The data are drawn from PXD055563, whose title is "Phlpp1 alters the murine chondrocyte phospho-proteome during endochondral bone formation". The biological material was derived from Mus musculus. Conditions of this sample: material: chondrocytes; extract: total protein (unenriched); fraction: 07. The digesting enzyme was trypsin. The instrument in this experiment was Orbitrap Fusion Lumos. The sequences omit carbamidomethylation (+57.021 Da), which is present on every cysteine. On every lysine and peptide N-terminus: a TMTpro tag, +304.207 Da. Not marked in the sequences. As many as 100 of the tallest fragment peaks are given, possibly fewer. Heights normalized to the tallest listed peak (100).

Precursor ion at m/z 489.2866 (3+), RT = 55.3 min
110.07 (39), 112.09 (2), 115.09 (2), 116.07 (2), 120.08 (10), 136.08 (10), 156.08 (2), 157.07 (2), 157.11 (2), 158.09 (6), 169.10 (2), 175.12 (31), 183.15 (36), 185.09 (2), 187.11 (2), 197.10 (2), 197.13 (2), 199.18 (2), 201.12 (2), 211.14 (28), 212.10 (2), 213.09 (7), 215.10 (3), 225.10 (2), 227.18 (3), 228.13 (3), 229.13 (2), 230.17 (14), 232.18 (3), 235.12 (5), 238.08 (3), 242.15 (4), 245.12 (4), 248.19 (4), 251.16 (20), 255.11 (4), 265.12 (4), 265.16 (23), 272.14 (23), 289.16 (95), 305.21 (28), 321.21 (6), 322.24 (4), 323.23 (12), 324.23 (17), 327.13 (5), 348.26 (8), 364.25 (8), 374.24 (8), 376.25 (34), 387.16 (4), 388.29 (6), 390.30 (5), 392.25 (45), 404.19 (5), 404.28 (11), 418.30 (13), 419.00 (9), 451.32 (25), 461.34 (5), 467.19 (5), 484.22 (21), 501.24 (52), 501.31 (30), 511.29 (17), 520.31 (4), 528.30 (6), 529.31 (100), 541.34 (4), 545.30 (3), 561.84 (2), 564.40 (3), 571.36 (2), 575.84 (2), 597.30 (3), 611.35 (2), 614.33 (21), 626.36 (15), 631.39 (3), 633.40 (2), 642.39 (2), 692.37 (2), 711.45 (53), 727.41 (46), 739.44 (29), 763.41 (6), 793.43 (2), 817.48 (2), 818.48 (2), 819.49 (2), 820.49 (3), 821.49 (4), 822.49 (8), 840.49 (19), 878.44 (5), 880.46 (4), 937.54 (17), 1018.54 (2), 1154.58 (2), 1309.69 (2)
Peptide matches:
1. SHPLLIPDNR, very strong
Mods: only the fixed ones
Calculated mass: 1464.8374 Da
Mass error: +0.4 ppm
Bond coverage: 9 of 9
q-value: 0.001
Termini: one end was not made by the enzyme
Assigned peaks:
| m/z | ion |
|---|---|
| 175.12 | y1 |
| 289.16 | y2 |
| 404.19 | y3 |
| 501.24 | y4 |
| 614.33 | y5 |
| 727.41 | y6 |
| 840.49 | y7 |
| 937.54 | y8 |
| 392.25 | b1 |
| 529.31 | b2 |
| 265.16 | b2++ |
| 626.36 | b3 |
| 739.44 | b4 |
| 157.11 | y1-H2O |
| 158.09 | y1-NH3 |
| 272.14 | y2-NH3 |
| 387.16 | y3-NH3 |
| 484.22 | y4-NH3 |
| 597.30 | y5-NH3 |
| 822.49 | y7-H2O |
| 511.29 | b2-H2O |
| 364.25 | a1 |
| 501.31 | a2 |
| 711.45 | a4 |
| 183.15 | int. PL-CO |
| 185.09 | int. PD-CO |
| 199.18 | int. LL-CO |
| 211.14 | int. PL |
| 213.09 | int. PD |
| 227.18 | int. LL |
| 235.12 | int. HP |
| 324.23 | int. PLL |
| 327.13 | int. PDN |
| 110.07 | immonium H |
| 112.09 | immonium R-NH3 |
| 305.21 | intact tag |